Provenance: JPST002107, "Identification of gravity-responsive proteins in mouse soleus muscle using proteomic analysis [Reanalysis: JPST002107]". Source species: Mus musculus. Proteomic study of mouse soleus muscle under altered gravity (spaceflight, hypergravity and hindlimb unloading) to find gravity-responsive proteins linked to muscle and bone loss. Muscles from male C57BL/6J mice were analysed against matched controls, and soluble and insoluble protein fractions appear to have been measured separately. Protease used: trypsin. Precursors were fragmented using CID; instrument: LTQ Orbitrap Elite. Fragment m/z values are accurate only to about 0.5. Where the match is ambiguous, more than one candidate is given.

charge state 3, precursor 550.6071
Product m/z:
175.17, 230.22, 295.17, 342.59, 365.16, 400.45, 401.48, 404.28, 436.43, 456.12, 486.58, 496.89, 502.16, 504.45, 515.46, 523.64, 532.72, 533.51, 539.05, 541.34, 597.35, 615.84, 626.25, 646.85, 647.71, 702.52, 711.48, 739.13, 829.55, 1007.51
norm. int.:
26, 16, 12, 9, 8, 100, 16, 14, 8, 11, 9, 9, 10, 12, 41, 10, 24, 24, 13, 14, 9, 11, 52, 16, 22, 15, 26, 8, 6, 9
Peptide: TQQHYYEK[+57.0215]DPKR
Chance of being right: 40%
Other contenders: TQQHYYE[+57.0215]KDPKR - 35%; TQQH[+57.0215]YYEKDPKR - 10%
The fragments leave the site open.
What each peak is, taking the likeliest candidate: 400.45 (y3+), 626.25 (b9++), 515.46 (y4+), 175.17 (y1+), 401.48 (y3+ iso1), 646.85 (y9++), 230.22 (b2+), 496.89 (y7++), 829.55 (y6+)